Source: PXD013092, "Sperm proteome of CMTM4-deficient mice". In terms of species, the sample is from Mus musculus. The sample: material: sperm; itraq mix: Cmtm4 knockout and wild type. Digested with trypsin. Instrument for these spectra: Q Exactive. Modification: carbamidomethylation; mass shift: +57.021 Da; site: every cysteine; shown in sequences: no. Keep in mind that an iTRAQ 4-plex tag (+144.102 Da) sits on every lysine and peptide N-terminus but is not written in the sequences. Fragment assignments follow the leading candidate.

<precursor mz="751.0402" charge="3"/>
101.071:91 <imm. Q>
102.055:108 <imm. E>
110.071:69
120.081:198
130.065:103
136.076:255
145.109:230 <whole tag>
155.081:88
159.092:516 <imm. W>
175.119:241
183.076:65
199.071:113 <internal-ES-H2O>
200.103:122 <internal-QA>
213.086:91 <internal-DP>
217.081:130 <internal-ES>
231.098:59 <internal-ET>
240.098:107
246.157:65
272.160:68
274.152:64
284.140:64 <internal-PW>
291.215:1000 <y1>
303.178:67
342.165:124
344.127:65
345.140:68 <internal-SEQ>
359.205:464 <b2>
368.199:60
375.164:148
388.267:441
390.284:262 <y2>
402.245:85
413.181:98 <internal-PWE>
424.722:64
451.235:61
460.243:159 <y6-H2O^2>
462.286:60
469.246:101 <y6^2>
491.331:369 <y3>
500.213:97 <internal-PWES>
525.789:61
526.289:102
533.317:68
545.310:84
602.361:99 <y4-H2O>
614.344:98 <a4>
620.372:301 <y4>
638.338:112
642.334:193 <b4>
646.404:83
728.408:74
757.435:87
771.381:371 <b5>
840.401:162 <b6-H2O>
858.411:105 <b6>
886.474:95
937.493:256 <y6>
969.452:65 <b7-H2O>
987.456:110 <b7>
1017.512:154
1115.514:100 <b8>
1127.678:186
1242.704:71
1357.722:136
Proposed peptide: VDPWESEQAQWMETVK
P(correct): 90%
Competing matches: n/a
PTMs: only the fixed ones; Elemental formula: C95[13C]6H151N23[15N]2O31S; Intensity explained: 61%; Backbone bonds with an ion: 11 of 15; From protein: Nicotinamide/nicotinic acid mononucleotide adenylyltransferase 3 (Nmnat3, Q99JR6); Position in protein: 80-95; Taxon: Mus musculus; Order not fixed by the main ion series: V1-D2, P3-W4, A9-Q10, W11-M12